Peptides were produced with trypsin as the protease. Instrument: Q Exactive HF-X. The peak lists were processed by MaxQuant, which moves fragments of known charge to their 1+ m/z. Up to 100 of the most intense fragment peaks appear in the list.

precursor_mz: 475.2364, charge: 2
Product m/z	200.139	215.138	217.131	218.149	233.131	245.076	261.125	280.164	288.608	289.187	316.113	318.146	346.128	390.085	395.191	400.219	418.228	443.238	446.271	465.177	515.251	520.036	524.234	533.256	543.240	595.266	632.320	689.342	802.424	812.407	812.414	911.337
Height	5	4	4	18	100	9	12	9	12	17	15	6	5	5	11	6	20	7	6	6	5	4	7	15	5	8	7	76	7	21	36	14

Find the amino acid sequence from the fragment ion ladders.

In neutral form, the 2+ precursor at m/z 475.2364 has a mass of 948.458 Da.

The y series goes from the C-terminus, and its starting value is water plus a proton (19.018):
y2 218.149: +199.131 = maybe A + K; order not shown
y3 289.187: +71.038 = A
y4 418.228: +129.041 = E
y5 533.256: +115.028 = D
y6 632.320: +99.064 = V
y7 689.342: +57.022 = G
y8 802.424: +113.082 = L/I
Last y ion to whole peptide (MH+): 147.04 = M(+15.99)

Reading from the N-terminal end, the b series starts at a proton (1.007):
b2 261.125: +260.118 = maybe L/I + M(+15.99), or P + Y; order not shown
b3 318.146: +57.021 = G

What the steps support is M(+15.99)LGVDEA[199.131 Da]; they leave the rest open. I and L are not distinguished.

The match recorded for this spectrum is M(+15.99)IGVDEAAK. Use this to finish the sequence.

The gap of 199.131 is AK, calculated 199.132.
The peptide's calculated mass is 948.459 Da.

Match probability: 0.99
Fragment ions: 200.139 y2-H2O, 218.149 y2, 233.131 a2, 245.076 internal DE, 261.125 b2, 289.187 y3, 316.113 internal DEA, 318.146 b3, 400.219 y4-H2O, 418.228 y4, 443.238 parent-CH4SO++, 533.256 y5, 632.320 y6, 689.342 y7, 802.424 y8